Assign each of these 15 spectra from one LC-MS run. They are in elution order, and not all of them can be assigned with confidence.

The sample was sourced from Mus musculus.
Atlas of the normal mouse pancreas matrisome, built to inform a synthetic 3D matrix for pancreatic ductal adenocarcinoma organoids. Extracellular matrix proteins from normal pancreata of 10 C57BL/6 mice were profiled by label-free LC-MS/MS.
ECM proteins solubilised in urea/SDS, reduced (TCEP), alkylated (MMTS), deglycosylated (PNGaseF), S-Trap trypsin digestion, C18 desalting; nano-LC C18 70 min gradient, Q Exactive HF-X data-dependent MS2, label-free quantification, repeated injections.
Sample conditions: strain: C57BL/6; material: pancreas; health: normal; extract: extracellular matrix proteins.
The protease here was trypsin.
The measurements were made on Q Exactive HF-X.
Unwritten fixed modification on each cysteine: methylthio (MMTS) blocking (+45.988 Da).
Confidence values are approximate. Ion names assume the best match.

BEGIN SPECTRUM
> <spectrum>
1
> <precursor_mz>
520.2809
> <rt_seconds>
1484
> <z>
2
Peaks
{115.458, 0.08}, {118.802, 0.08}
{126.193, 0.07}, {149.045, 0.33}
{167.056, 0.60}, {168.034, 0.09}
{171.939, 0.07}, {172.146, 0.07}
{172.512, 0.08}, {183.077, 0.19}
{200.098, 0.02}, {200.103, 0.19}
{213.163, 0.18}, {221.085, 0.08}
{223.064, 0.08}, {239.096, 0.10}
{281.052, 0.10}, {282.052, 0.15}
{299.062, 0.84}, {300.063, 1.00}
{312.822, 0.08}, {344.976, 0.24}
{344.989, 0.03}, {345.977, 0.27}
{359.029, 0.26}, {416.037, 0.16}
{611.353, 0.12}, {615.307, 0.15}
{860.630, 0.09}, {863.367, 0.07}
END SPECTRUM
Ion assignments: no ion series assigned
First choice: unidentified

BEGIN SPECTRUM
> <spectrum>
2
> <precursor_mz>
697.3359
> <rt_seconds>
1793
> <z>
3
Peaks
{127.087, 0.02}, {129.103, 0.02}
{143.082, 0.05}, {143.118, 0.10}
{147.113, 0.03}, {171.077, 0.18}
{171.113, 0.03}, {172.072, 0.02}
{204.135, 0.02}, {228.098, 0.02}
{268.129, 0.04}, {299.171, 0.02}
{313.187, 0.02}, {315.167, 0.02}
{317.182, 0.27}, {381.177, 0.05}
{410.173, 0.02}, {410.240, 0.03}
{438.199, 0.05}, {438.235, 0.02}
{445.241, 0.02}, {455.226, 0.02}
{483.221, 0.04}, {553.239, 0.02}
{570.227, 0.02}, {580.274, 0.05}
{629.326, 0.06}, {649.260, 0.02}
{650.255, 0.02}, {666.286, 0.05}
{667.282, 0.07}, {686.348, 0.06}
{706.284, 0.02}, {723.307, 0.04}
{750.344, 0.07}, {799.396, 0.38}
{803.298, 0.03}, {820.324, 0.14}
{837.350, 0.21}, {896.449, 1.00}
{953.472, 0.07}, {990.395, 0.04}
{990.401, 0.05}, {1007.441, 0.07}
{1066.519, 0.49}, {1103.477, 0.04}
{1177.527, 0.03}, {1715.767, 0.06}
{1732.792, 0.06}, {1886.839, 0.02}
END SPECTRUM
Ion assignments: no ion series assigned
First choice: not identified

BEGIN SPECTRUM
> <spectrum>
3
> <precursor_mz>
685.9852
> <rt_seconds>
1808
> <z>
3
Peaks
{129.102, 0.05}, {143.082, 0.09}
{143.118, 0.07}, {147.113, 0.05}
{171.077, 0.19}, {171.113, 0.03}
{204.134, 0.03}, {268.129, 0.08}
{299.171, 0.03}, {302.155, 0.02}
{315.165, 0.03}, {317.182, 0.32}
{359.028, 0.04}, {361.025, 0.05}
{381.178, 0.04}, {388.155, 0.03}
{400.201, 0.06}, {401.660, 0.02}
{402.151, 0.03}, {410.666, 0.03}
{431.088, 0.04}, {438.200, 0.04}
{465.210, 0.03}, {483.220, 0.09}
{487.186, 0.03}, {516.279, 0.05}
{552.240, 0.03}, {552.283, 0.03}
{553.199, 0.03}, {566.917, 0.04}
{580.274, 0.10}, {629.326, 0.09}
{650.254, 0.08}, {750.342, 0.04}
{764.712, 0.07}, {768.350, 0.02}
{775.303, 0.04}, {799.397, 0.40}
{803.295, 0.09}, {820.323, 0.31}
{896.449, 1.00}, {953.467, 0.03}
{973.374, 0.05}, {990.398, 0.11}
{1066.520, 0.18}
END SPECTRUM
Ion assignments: no ion series assigned
First choice: not identified

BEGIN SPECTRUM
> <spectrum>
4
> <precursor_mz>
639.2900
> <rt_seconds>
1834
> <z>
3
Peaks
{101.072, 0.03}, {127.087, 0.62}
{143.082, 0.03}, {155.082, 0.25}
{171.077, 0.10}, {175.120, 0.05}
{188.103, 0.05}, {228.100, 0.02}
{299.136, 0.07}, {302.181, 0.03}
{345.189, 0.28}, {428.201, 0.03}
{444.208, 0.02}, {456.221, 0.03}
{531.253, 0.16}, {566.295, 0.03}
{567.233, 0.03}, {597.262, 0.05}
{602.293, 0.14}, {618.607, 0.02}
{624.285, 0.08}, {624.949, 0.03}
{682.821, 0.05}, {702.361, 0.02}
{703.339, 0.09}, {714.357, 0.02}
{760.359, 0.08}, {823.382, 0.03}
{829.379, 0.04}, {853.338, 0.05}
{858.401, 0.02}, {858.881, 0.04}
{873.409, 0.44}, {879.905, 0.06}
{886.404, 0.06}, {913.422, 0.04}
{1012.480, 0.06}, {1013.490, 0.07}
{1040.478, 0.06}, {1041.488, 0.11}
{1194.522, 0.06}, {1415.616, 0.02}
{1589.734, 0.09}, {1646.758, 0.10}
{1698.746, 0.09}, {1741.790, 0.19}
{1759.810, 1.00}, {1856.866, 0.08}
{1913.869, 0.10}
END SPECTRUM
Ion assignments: no ion series assigned
First choice: unidentified

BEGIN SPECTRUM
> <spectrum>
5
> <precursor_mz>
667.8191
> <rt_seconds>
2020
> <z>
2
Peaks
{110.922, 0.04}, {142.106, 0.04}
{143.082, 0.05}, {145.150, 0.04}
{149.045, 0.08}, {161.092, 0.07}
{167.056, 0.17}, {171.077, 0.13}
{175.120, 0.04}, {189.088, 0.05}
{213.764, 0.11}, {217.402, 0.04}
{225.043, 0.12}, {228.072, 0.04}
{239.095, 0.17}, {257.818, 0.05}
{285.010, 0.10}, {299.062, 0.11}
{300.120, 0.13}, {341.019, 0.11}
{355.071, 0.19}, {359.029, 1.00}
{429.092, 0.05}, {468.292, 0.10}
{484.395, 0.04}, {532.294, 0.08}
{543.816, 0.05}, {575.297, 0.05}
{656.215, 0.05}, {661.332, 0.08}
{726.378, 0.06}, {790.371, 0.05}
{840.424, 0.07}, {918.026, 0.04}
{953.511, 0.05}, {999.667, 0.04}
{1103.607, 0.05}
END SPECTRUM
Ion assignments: 175.120: y1 | 532.294: y4 | 661.332: y5 | 189.088: b2 | 468.292: y4-CH4SO | 726.378: y6-CH4SO | 840.424: y7-CH4SO | 953.511: y8-CH4SO | 171.077: b2-H2O | 300.120: b3-H2O | 161.092: a2
First choice: STELNEEPLM[+15.9949]R
How sure: high, 90%
Modifications: oxidation on M10; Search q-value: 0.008; Species: Mus musculus

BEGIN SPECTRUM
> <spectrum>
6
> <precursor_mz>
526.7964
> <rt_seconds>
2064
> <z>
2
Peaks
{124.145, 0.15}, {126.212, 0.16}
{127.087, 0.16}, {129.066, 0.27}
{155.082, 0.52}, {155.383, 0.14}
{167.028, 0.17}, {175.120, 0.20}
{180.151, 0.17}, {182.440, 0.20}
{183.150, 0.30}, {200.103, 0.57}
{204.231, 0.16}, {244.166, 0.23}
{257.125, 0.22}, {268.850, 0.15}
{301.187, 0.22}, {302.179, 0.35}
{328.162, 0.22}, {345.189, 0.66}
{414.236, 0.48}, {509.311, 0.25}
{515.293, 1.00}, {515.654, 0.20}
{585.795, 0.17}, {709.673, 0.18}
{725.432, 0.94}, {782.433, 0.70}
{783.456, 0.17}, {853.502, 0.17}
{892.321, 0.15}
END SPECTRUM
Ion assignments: 175.120: y1 | 725.432: y7 | 200.103: b2 | 328.162: b3
First choice: AQQVLGSPPR
How sure: very low, 35%

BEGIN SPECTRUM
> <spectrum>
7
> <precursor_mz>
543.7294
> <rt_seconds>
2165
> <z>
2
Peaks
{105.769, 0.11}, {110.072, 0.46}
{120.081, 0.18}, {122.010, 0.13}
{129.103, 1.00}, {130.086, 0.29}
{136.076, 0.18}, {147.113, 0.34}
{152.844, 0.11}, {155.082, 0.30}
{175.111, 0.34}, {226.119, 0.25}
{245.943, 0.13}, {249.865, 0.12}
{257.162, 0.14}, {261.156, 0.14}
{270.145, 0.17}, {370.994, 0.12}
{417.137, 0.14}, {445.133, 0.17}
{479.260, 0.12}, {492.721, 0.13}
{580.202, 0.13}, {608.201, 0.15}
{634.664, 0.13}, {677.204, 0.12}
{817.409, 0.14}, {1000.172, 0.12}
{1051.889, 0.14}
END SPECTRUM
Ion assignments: 147.113: y1 | 261.156: y2 | 479.260: y4 | 445.133: b4 | 608.201: b5 | 129.103: y1-H2O | 130.086: y1-NH3 | 417.137: a4 | 580.202: a5 | 110.072: imm. H | 120.081: imm. F | 136.076: imm. Y
First choice: GTCHYFANK
How sure: high, 85%
Modifications: only the fixed ones; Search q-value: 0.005

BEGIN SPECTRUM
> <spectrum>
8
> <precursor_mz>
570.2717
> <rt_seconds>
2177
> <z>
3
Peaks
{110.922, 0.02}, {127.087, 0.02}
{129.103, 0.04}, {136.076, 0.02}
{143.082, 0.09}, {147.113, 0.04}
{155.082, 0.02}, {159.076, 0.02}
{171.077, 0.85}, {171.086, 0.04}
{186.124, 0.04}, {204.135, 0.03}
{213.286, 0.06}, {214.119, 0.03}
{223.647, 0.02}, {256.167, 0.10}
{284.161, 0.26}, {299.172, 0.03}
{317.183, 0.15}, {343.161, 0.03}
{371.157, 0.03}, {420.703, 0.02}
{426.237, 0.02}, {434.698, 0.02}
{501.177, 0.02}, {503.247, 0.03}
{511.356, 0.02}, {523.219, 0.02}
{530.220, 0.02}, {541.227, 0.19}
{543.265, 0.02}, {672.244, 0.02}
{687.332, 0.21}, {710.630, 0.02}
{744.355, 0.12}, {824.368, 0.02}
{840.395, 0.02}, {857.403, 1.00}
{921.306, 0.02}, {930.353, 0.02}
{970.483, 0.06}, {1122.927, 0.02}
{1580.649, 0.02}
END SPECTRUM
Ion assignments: no ion series assigned
First choice: no reliable match

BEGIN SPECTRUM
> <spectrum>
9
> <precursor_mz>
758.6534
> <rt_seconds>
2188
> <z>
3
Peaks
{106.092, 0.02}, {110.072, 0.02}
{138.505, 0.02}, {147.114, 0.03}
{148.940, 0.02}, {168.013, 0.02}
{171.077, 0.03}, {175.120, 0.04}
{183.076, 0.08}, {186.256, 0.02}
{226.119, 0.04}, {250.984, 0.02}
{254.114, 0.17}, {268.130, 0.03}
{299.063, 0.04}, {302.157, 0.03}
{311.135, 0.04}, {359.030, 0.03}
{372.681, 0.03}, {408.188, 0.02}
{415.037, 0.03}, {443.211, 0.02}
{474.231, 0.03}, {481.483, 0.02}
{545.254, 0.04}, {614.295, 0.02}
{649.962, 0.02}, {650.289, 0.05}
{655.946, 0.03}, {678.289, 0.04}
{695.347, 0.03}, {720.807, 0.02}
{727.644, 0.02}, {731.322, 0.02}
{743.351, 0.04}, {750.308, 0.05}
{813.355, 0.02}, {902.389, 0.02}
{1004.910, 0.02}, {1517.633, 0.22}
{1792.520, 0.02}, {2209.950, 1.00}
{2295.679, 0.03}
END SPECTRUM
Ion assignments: no ion series assigned
First choice: no reliable match

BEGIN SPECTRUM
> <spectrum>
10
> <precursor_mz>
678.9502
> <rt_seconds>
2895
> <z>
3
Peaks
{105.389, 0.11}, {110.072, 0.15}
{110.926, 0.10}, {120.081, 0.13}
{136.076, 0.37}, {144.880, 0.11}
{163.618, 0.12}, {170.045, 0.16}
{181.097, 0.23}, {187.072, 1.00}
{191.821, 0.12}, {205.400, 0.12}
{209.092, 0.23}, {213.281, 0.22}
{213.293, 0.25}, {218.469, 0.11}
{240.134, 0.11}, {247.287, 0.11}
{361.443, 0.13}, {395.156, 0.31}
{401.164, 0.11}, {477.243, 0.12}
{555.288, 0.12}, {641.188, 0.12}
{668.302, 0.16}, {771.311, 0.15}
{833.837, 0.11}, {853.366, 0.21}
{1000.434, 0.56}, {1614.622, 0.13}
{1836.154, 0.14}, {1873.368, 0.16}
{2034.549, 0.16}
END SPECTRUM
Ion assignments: 477.243: y4 | 853.366: y7 | 1000.434: y8 | 668.302: y11^2 | 771.311: y13^2 | 209.092: b2 | 395.156: b4 | 181.097: a2 | 110.072: imm. H | 120.081: imm. F
First choice: [-17.0265]-QPGEVCGPTHFQCVSTNR
How sure: high, 90%
Modifications: cyclisation to pyroglutamate on the N-terminus; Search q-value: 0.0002; Species: Mus musculus

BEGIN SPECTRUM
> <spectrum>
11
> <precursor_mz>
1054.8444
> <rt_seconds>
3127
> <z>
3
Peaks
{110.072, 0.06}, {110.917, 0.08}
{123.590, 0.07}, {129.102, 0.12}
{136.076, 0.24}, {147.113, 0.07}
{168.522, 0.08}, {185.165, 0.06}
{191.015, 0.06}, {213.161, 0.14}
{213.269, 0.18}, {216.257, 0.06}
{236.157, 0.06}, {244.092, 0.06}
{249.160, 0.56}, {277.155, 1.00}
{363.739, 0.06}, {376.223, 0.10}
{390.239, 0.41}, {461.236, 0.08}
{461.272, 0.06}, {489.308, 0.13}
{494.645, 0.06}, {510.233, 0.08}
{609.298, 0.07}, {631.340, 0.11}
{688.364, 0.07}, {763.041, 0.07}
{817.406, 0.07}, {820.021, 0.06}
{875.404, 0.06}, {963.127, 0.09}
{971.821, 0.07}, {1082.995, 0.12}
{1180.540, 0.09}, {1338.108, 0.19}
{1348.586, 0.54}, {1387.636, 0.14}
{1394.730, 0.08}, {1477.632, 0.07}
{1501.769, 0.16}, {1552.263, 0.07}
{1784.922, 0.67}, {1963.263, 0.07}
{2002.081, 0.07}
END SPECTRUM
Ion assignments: 147.113: y1 | 461.236: y4 | 631.340: y6 | 875.404: y8 | 1348.586: y13 | 1477.632: y14 | 1082.995: y20^2 | 277.155: b2 | 390.239: b3 | 489.308: b4 | 1394.730: b13 | 129.102: y1-H2O | 249.160: a2 | 185.165: internal IV-CO | 213.161: internal IV | 244.092: internal NE | 688.364: internal PLEGYK | 110.072: imm. H | 136.076: imm. Y
First choice: YLIVVTDGHPLEGYKEPCGGLEDAVNEAK
How sure: high, 90%
Modifications: only the fixed ones; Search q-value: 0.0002; Species: Mus musculus

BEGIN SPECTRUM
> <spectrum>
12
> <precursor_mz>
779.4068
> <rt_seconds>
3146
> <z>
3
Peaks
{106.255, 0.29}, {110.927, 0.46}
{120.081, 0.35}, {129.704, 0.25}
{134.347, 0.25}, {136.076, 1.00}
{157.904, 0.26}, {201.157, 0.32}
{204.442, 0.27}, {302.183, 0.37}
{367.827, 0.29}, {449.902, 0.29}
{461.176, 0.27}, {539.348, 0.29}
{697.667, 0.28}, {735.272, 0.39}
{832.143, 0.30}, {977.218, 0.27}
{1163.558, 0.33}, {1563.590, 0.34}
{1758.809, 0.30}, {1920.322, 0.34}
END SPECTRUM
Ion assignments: no ion series assigned
First choice: unknown

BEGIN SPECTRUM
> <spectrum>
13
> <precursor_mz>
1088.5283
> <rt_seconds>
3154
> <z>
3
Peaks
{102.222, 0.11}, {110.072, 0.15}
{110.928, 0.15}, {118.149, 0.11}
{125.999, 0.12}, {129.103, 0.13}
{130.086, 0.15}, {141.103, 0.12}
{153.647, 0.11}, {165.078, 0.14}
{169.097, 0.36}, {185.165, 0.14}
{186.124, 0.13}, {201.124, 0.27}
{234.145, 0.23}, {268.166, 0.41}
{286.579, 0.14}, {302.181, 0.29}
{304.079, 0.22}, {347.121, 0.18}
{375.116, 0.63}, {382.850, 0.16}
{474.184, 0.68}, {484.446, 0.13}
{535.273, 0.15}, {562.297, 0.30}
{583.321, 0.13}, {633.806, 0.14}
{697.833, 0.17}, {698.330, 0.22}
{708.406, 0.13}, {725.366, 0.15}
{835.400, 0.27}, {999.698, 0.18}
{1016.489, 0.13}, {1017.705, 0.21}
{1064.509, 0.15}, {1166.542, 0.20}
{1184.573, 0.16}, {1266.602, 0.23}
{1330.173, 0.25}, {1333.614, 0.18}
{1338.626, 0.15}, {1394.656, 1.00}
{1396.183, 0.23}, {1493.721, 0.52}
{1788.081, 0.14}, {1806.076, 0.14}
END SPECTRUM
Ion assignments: 234.145: y2 | 535.273: y5 | 698.330: y6 | 835.400: y7 | 1064.509: y9 | 1266.602: y11 | 633.806: y11^2 | 1394.656: y13 | 697.833: y13^2 | 1493.721: y14 | 1330.173: y25^2 | 304.079: b3 | 375.116: b4 | 474.184: b5 | 129.103: y1-H2O | 130.086: y1-NH3 | 347.121: a4 | 141.103: internal PA-CO | 169.097: internal PA | 268.166: internal PAV | 562.297: internal PIDHV | 725.366: internal PIDHVY | 110.072: imm. H
First choice: GCPAVMPIDHVYGTLGIVGATTTQHYSDVSK
How sure: high, 90%
Modifications: only the fixed ones; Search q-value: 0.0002; Species: Mus musculus

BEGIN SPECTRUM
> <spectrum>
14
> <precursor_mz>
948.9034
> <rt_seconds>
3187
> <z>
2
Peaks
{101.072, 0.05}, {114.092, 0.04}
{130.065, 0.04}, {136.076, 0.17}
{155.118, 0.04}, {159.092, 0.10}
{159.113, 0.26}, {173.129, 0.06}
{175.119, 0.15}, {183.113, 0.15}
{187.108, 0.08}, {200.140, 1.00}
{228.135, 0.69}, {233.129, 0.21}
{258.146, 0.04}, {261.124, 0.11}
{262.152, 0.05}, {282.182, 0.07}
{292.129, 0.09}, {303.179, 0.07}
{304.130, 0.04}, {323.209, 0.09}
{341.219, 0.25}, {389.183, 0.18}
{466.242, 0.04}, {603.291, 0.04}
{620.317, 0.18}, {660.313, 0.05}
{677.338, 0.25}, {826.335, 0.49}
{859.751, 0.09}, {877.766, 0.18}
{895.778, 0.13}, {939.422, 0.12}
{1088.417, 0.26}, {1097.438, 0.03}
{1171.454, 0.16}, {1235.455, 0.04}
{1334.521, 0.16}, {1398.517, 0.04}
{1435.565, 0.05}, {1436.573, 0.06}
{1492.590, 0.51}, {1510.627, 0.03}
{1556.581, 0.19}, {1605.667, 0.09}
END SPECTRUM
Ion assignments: 175.119: y1 | 303.179: y2 | 466.242: y3 | 620.317: y5 | 677.338: y6 | 826.335: y7 | 939.422: y8 | 1088.417: y9 | 1235.455: y10 | 1398.517: y11 | 1556.581: y13 | 228.135: b2 | 341.219: b3 | 603.291: y5-NH3 | 660.313: y6-NH3 | 1171.454: y10-CH4SO | 1334.521: y11-CH4SO | 1435.565: y12-CH4SO | 1492.590: y13-CH4SO | 1605.667: y14-CH4SO | 323.209: b3-H2O | 200.140: a2 | 292.129: internal YQ | 101.072: imm. Q | 136.076: imm. Y | 1436.573: y12-CH4SO isotope
First choice: NLIGTYM[+15.9949]CICGPGYQR
How sure: very high, 99%
Modifications: oxidation on M7; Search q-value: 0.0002; Species: Mus musculus

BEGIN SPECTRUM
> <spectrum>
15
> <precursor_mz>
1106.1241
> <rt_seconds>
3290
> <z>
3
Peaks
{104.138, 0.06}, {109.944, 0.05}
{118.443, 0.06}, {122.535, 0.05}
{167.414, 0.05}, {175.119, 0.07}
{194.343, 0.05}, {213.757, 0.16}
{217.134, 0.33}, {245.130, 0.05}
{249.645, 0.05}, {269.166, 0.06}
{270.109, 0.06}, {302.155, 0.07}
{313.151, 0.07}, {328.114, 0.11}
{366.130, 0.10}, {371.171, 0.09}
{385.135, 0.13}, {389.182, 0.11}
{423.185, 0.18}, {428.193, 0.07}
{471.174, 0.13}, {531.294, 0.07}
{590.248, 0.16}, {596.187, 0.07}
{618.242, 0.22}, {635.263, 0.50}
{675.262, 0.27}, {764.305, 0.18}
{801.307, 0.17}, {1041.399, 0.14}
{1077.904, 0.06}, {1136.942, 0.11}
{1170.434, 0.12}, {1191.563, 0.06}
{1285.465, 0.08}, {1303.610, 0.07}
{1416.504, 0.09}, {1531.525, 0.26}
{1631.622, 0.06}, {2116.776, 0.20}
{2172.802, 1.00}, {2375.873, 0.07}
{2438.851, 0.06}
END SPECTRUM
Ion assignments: 175.119: y1 | 423.185: y3 | 635.263: y5 | 764.305: y6 | 1041.399: y8 | 1170.434: y9 | 1285.465: y10 | 1416.504: y11 | 1531.525: y12 | 2172.802: y19 | 471.174: b4 | 618.242: b5 | 675.262: b6 | 1077.904: y19-H2O^2 | 801.307: b8-H2O | 590.248: a5 | 217.134: internal PF-CO | 245.130: internal PF | 270.109: internal GPD | 328.114: internal PDD | 385.135: internal GPDD | 389.182: internal PFGS
First choice: [-17.0265]-QICPFGSGIIVGPDDSAVDMDECKEPDVCR
How sure: high, 90%
Modifications: cyclisation to pyroglutamate on the N-terminus; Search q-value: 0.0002; Species: Mus musculus